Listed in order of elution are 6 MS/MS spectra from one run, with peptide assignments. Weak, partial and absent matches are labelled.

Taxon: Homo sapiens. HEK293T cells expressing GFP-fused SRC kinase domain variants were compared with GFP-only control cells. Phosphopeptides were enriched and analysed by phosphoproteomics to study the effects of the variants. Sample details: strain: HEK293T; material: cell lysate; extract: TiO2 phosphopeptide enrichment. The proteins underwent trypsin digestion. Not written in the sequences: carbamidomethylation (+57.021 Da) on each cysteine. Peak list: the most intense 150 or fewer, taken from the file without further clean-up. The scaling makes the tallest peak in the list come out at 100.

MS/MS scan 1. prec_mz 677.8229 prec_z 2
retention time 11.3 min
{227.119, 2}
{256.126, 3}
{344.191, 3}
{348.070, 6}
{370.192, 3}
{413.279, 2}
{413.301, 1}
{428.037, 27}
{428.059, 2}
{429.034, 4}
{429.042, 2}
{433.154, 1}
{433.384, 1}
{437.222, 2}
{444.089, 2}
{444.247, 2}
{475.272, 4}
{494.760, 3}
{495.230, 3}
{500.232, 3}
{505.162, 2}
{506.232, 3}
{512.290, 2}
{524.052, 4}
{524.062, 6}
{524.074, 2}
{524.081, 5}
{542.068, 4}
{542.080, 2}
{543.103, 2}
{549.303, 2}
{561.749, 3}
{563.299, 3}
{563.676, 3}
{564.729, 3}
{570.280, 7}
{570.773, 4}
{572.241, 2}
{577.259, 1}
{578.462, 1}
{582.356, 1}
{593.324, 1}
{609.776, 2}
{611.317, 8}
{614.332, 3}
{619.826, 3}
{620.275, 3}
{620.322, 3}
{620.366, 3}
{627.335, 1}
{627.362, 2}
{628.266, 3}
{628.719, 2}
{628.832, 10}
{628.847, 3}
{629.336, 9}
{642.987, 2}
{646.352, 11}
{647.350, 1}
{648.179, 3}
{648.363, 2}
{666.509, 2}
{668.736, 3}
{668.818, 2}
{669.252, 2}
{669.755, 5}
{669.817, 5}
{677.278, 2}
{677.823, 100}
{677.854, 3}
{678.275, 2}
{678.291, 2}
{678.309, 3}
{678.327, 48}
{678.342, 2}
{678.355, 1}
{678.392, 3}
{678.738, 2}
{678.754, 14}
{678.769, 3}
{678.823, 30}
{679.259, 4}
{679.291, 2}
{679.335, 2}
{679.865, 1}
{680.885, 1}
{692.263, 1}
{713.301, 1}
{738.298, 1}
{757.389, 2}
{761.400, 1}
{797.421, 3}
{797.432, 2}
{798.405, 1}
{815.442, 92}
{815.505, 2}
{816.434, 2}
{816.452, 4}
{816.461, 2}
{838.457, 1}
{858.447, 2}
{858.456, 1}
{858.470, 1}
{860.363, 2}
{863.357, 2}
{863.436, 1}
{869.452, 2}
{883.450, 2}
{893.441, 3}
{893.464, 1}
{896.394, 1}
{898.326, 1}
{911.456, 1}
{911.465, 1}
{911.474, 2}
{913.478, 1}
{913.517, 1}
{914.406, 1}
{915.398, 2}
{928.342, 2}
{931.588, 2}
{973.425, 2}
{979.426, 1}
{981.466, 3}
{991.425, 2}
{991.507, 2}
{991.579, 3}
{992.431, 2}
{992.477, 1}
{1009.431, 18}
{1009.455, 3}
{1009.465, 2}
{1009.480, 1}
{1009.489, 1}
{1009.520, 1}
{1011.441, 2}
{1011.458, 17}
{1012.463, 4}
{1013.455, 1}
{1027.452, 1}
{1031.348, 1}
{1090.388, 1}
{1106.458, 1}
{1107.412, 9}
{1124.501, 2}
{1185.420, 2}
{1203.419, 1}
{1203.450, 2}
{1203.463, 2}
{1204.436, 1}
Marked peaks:
506.232: y9++
549.303: y5
570.280: y10++
611.317: b6-H3PO4
628.832: precursor-H3PO4++
629.336: precursor-H3PO4++ isotope
646.352: y6
647.350: y6 isotope
668.818: precursor-H2O++
677.823: precursor++
692.263: b6-NH3
816.434: y8-H3PO4
896.394: y8-H2O
913.478: y9-H3PO4
914.406: y8
991.425: b9-NH3
992.431: b9-NH3 isotope
1011.458: y9
1012.463: y9 isotope
Sequence: TNKPS(+79.97)TPTTATR, probability 45%; alternatively TNKPST(+79.97)PTTATR, probability 45%
The peaks do not settle the modification site.

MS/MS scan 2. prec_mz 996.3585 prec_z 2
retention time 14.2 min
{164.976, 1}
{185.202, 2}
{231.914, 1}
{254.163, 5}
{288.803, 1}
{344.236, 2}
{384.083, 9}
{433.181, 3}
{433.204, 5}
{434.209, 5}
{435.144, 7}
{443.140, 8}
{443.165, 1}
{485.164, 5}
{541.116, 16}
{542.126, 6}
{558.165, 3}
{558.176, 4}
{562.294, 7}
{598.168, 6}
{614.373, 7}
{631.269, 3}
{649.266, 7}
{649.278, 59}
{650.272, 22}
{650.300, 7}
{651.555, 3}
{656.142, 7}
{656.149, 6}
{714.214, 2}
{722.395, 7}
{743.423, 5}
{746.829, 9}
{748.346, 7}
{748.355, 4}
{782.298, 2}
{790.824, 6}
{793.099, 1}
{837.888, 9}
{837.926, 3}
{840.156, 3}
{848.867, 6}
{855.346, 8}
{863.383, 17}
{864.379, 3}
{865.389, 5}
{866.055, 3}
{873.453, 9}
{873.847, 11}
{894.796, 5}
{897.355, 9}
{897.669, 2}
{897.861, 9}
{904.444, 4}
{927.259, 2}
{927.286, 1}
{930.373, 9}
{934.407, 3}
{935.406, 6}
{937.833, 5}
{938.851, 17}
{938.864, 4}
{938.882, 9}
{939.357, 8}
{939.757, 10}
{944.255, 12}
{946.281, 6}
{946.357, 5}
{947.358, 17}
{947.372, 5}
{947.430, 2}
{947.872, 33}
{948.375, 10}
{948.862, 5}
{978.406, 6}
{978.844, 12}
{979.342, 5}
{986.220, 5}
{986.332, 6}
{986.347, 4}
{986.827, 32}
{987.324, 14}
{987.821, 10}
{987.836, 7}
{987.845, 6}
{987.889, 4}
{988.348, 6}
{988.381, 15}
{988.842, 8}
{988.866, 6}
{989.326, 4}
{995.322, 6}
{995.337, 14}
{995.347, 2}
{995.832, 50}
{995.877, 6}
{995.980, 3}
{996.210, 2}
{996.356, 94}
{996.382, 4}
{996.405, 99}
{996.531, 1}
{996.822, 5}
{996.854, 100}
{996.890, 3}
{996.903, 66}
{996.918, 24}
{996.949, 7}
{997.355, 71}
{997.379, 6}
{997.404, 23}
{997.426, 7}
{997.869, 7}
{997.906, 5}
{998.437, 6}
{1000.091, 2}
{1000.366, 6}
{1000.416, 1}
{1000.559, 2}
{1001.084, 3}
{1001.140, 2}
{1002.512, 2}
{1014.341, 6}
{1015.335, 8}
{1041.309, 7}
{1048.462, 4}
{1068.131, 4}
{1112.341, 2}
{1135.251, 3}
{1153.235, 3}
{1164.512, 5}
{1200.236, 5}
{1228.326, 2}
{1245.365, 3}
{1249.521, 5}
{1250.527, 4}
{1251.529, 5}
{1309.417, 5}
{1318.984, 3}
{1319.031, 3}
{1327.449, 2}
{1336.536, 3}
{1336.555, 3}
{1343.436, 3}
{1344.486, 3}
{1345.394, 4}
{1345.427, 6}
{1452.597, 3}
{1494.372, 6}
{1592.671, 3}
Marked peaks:
631.269: y5-H2O
649.266: y5
934.407: y8
944.255: b8
947.372: precursor-H3PO4++
987.845: precursor-NH3++
988.348: precursor-NH3++ isotope
988.842: precursor-NH3++ 2nd isotope
996.356: precursor++
1048.462: y10
1327.449: y12-NH3
1343.436: b13
1344.486: y12
Sequence: ASCAEET(+79.97)DGGVEGEEEDK, probability 60%

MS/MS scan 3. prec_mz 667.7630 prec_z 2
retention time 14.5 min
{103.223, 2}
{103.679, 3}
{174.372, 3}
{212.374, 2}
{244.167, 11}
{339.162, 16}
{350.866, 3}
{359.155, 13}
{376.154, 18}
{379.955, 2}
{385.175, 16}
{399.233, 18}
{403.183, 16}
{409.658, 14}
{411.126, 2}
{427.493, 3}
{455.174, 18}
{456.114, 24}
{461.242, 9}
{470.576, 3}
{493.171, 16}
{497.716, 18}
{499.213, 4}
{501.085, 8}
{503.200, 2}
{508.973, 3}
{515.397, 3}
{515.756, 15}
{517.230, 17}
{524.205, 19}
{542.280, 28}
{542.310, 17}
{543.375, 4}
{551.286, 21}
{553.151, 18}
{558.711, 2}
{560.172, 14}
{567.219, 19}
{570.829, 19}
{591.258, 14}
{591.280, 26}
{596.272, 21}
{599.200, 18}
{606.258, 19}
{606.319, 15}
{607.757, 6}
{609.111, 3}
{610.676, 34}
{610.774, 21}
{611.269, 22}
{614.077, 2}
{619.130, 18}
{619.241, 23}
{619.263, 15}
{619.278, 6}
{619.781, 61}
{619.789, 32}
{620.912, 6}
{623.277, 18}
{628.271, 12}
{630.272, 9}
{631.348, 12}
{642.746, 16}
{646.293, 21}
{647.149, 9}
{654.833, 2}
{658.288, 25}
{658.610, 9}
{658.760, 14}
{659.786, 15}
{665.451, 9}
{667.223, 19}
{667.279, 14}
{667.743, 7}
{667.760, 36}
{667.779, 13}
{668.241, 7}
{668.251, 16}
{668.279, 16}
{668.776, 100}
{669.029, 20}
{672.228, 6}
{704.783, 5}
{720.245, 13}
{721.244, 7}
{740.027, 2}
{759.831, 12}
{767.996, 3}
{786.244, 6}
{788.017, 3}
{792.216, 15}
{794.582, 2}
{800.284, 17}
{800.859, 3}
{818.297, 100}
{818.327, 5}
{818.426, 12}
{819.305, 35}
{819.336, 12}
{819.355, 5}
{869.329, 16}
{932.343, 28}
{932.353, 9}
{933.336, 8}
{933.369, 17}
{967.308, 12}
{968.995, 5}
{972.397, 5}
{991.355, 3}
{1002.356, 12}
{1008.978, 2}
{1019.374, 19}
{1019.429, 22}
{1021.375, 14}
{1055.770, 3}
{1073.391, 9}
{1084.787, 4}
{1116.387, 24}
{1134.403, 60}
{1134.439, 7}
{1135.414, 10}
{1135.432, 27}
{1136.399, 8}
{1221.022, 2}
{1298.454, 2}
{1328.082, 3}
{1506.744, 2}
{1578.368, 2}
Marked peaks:
385.175: b4-H2O
403.183: b4
409.658: y6++
499.213: b5-H2O
517.230: b5
596.272: b6-H2O
658.760: precursor-H2O++
667.760: precursor++
800.284: y6-H2O
818.297: y6
819.305: y6 isotope
932.343: y7
1002.356: y8-NH3
1019.374: y8
1073.391: b9
1116.387: y9-H2O
1134.403: y9
1135.414: y9 isotope
Sequence: SIDSNPY(+79.97)DTDK, probability 99%
Calculated mass: 1333.5075 Da | Mass error: +3.0 ppm

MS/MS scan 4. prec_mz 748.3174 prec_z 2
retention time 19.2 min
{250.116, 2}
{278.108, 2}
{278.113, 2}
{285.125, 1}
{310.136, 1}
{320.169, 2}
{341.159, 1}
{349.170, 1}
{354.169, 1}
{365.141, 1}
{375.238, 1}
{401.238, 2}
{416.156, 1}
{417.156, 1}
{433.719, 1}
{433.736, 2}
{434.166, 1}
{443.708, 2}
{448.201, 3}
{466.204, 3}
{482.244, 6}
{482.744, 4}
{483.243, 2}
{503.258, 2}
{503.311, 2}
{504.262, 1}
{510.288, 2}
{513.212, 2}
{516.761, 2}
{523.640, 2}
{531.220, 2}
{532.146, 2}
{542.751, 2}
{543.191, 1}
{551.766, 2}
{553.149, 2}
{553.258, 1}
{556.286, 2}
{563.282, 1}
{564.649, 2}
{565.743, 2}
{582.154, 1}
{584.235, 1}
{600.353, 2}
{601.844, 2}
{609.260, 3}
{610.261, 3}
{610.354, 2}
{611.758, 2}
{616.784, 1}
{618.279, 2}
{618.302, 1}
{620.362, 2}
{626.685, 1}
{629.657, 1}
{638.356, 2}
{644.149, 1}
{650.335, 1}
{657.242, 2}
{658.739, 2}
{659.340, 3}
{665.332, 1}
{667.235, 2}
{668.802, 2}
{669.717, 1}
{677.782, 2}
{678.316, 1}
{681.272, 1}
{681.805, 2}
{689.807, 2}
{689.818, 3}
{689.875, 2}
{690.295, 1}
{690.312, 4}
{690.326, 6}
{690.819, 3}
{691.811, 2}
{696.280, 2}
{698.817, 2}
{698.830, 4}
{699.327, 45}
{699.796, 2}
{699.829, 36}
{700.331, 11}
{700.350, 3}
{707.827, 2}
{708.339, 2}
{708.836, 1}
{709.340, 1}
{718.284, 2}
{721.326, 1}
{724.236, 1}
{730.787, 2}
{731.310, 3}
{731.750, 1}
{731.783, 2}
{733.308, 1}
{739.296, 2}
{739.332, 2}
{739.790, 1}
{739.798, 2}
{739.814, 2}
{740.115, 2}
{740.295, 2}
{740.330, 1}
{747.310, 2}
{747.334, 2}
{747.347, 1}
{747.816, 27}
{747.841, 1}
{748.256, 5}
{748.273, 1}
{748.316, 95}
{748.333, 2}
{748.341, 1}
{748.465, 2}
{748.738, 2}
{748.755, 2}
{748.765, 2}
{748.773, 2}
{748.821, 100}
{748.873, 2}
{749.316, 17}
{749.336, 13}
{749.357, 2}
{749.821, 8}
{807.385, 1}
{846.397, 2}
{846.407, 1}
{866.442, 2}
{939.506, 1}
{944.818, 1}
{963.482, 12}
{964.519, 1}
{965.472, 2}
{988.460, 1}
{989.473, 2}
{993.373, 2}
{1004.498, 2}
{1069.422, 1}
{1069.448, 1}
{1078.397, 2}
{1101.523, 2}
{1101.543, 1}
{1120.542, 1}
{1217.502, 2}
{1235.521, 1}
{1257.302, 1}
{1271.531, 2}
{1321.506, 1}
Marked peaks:
320.169: b2
448.201: b7-H3PO4++
466.204: b3-NH3
503.258: y4
618.279: y5
665.332: b5-H3PO4
699.327: precursor-H3PO4++
699.829: precursor-H3PO4++ isotope
700.331: precursor-H3PO4++ 2nd isotope
733.308: y6
739.296: precursor-H2O++
739.798: precursor-NH3++
740.295: precursor-NH3++ isotope
748.316: precursor++
846.397: y7
993.373: b7
1321.506: y10-H2O
Sequence: RYYS(+79.97)IDDNQNK, probability 55%

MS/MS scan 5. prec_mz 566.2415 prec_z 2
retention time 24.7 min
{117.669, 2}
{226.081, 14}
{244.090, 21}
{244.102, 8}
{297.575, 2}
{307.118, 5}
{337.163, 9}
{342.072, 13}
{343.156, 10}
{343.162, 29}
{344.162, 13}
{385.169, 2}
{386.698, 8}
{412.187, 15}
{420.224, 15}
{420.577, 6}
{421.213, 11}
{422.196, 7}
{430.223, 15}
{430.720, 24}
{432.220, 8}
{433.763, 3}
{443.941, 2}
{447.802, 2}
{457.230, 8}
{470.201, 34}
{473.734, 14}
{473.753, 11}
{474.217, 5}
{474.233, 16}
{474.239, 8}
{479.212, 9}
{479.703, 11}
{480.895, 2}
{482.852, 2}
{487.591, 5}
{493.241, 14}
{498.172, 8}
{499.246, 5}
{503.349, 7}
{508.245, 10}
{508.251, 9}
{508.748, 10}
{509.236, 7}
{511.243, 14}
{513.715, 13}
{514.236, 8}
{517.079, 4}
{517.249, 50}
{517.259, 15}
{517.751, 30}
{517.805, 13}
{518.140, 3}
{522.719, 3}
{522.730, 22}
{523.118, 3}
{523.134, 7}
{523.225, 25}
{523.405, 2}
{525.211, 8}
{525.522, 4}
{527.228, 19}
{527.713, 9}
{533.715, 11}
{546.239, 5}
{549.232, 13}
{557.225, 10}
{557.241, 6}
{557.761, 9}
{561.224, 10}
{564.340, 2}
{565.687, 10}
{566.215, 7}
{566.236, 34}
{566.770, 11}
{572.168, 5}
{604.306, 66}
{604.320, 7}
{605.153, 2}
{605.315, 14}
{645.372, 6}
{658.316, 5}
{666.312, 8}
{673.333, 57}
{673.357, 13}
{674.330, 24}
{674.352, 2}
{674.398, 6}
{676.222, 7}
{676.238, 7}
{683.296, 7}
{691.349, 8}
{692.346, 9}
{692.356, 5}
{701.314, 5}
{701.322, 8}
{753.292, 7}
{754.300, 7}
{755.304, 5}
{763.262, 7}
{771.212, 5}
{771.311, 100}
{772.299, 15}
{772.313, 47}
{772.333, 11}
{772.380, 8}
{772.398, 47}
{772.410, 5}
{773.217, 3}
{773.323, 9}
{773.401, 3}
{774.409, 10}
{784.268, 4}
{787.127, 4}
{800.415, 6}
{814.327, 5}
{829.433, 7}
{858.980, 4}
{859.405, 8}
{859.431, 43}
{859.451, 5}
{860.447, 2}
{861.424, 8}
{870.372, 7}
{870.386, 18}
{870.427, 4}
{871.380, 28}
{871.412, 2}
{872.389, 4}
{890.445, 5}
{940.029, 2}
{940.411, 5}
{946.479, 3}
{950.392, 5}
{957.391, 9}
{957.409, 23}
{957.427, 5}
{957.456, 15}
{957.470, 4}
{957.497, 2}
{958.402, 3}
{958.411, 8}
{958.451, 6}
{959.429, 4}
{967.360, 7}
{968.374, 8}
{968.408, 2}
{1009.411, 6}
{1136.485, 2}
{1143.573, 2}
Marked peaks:
244.090: b3-H2O
337.163: y6-H3PO4++
343.162: b4-H2O
344.162: b4-H2O isotope
386.698: y7-H3PO4++
420.224: y3
430.223: y8-H3PO4++
470.201: y8-H2O++
473.734: y9-H3PO4++
474.233: y9-H3PO4++ isotope
479.212: y8++
513.715: y9-H2O++
517.249: precursor-H3PO4++
517.751: precursor-H3PO4++ isotope
522.730: y9++
557.241: precursor-H2O++
566.236: precursor++
604.306: y5
605.315: y5 isotope
673.333: y6-H3PO4
701.314: b8-H3PO4
753.292: y6-H2O
754.300: y6-H2O isotope
755.304: y6-H2O 2nd isotope
771.311: y6
772.313: y6 isotope
772.398: y7-H3PO4
859.431: y8-H3PO4
870.372: y7
946.479: y9-H3PO4
957.409: y8
967.360: b9-H2O
Sequence: SSSVS(+79.97)PSSWK, probability 90%; alternatively SSSVSPS(+79.97)SWK, probability 5%
The peaks do not settle the modification site.
Calculated mass: 1130.4645 Da | Mass error: +3.5 ppm

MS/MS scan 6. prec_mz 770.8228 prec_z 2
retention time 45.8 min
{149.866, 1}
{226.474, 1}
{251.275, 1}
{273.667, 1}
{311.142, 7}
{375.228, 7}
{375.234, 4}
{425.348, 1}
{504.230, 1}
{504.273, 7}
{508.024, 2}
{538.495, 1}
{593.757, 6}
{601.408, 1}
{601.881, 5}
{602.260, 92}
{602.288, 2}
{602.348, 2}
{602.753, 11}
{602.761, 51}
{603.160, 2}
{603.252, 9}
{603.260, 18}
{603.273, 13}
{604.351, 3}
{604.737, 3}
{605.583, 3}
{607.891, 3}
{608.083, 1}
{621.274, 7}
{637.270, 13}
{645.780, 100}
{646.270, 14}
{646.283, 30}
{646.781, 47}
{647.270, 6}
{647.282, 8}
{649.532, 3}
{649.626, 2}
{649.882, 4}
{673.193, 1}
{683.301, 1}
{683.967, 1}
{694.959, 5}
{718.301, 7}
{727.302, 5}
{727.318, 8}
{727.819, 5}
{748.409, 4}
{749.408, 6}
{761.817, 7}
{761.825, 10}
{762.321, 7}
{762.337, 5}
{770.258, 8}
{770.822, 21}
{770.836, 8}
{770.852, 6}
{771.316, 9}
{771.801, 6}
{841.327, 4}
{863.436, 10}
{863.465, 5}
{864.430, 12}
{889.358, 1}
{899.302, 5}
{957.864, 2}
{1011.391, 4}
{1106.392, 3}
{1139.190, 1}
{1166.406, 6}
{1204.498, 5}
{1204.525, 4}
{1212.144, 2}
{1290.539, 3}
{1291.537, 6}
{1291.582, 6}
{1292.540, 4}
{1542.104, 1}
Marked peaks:
375.234: y3
504.273: y4
593.757: y9-NH3++
602.260: y9++
637.270: y10-NH3++
645.780: y10++
646.283: y10++ isotope
646.781: y10++ 2nd isotope
647.282: y10++ 3rd isotope
718.301: y11-H2O++
727.302: y11++
748.409: y6
761.817: precursor-H2O++
762.321: precursor-H2O++ isotope
770.822: precursor++
863.436: y7
1166.406: b9
1290.539: y10
Sequence: SYSPY(+79.97)DMLESIR, probability 99%
Calculated mass: 1539.6317 Da | Mass error: -0.4 ppm